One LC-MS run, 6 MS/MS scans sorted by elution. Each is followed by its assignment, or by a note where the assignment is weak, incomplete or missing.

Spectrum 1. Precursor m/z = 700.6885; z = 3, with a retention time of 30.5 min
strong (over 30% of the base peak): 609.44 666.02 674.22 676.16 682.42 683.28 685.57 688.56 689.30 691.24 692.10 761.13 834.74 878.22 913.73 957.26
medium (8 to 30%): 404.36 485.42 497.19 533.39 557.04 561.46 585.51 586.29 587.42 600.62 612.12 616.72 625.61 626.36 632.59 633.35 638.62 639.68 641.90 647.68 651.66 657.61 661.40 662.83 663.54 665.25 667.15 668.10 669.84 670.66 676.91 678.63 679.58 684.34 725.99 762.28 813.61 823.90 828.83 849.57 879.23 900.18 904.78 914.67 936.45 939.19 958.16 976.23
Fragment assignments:
404.36	y4
661.40	y6 +QE
849.57	y8 +ST
936.45	y9 +S
561.46	y11^2 +GK
676.16	y13^2 +TK
761.13	y15^2 +AV
834.74	y16^2 +F
878.22	y17^2 +S
913.73	y18^2 +A
609.44	y18^3
957.26	y19^2 +S
Leading candidate: WSASFAVTKGKSSTQEATGR with an M+1 precursor
Confidence: confident
Close rivals: none
Chemical formula: C90H143N27O31
Backbone bonds with an ion: 11 of 19
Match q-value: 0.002
Source protein: Cochlin (Coch, Q62507)
Residues: 119-138

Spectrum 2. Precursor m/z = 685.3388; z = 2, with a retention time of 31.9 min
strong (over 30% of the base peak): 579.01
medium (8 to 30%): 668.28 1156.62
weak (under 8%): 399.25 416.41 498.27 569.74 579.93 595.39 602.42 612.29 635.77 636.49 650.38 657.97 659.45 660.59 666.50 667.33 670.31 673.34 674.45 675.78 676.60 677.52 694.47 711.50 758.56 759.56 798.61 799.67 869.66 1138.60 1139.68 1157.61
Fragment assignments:
659.45	y7
758.56	y8 +V
1156.62	y11 +PD[Carbamidomethyl]E
579.01	y11^2
711.50	b6
660.59	y7 13C
759.56	y8 13C
1157.61	y11 13C
Leading candidate: VNPD[Carbamidomethyl]EVGGEALGR
Confidence: possible
Close rivals: VNPDE[Carbamidomethyl]VGGEALGR (unlikely)
The fragments leave the site open.

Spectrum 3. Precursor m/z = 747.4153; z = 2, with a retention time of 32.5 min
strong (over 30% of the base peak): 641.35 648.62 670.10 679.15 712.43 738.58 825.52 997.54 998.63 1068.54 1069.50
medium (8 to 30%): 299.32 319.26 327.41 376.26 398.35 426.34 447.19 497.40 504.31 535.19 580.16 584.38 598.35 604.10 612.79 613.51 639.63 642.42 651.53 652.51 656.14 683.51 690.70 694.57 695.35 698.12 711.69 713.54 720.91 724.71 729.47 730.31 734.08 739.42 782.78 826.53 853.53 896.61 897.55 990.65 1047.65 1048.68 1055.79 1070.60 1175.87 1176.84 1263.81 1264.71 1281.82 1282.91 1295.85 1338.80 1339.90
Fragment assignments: none made
Leading candidate: unidentified

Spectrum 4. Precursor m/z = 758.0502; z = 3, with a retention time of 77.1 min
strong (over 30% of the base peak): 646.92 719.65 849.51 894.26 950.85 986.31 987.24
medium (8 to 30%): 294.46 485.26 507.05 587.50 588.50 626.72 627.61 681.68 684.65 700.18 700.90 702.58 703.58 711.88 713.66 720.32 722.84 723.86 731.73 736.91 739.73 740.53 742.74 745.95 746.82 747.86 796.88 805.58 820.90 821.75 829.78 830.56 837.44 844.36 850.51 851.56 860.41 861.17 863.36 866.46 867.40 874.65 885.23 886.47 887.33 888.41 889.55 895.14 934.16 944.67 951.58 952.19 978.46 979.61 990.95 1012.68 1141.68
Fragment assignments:
587.50	y5
294.46	y5^2
702.58	y6 +D
849.51	y7 +F
1012.68	y8 +Y
507.05	y8^2
1141.68	y9 +E
829.78	y13^2
894.26	y14^2 +E
950.85	y15^2 +L
986.31	y16^2 +A
719.65	y18^3 +GK
485.26	b5
889.55	b8 +EQF
711.88	b12^2
850.51	y7 13C
Leading candidate: DGKALEQFLQEYFDGNLKR with an M+1 precursor
Confidence: likely
Close rivals: DGKALEQFLQ[Deamidated]EYFDGNLKR (unlikely)
Deamidation and a 13C precursor both add about 1 Da.
Source protein: Protein disulfide-isomerase A3 (Pdia3, P27773)
Residues: 345-363

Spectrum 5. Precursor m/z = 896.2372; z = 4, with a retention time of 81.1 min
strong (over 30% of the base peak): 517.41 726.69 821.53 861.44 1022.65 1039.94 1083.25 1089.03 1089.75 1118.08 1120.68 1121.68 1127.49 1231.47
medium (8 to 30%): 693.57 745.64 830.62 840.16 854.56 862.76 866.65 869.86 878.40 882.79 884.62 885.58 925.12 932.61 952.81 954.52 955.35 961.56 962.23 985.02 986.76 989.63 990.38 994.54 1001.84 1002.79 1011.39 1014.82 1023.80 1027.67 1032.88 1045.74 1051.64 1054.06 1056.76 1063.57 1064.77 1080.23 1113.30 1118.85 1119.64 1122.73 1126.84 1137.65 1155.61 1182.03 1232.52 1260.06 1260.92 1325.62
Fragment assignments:
517.41	y5
932.61	y9
1063.57	y10 +M
1120.68	y11 +G
830.62	y17^2
1155.61	b12
961.56	b19^2
1011.39	b20^2 +V
1039.94	b21^2 +G
1089.03	b22^2 +V
1118.08	b23^2 +G
1182.03	b24^2 +Q
1231.47	b25^2 +V
1260.06	b26^2 +G
1137.65	b12-H2O
861.44	y8 or b17^2
1121.68	y11 13C
Leading candidate: LIASVADDEAAVPNNKITVVGVGQVGMAC[Carbamidomethyl]AISILGK with an M+1 precursor
Confidence: possible
Close rivals: LIASVADDEAAVPN[Deamidated]NKITVVGVGQVGMAC[Carbamidomethyl]AISILGK (unlikely); LIASVADDEAAVPNN[Deamidated]KITVVGVGQVGMAC[Carbamidomethyl]AISILGK (unlikely); LIASVADDEAAVPNNKITVVGVGQ[Deamidated]VGMAC[Carbamidomethyl]AISILGK (unlikely)
Source protein: L-lactate dehydrogenase B chain (Ldhb, P16125)
Residues: 8-43

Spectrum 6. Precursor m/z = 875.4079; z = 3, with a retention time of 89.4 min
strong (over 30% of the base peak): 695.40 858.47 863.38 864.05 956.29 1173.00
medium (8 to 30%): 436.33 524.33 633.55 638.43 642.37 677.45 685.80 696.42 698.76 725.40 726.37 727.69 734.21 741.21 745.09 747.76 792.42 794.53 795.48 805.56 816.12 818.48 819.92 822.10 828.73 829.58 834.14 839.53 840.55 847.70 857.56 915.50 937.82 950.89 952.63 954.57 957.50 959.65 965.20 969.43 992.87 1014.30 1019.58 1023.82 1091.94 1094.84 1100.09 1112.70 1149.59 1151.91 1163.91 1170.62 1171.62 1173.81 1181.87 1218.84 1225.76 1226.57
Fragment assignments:
436.33	y3 +NFR
638.43	y5 +DS
695.40	y6 +G
794.53	y7 +V
1112.70	y11
727.69	y14^2 +LID
1100.09	y21^2
1181.87	y22^2 +Y
725.40	b6
839.53	b7 +N
952.63	b8 +I
1170.62	b10 +AF
828.73	b15^2
915.50	b17^2 +SS
965.20	b18^2 +V
1094.84	b21^2 +GDS
1151.91	b22^2 +N
677.45	y6-H2O
863.38	b16-H2O^2
956.29	b18-H2O^2
696.42	y6 13C
795.48	y7 13C
Leading candidate: TC[Carbamidomethyl]YNSVNIAFLIDGSSSVGDSNFR with an M+1 precursor
Confidence: likely
Close rivals: none

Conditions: Sample organism: Mus musculus. Cochleae lysed in 8 M urea, reduced with DTT, alkylated with iodoacetamide, trypsin digested, C18 desalted; nano-LC-MS/MS on an LTQ Orbitrap Velos, data-dependent acquisition, label-free quantification. Conditions of this sample: strain: BALB/c; material: cochlea. Proteolytic enzyme: trypsin. Recorded with CID fragmentation (instrument: LTQ Orbitrap Velos). Fragments were measured at unit resolution, so match them within 0.5 m/z.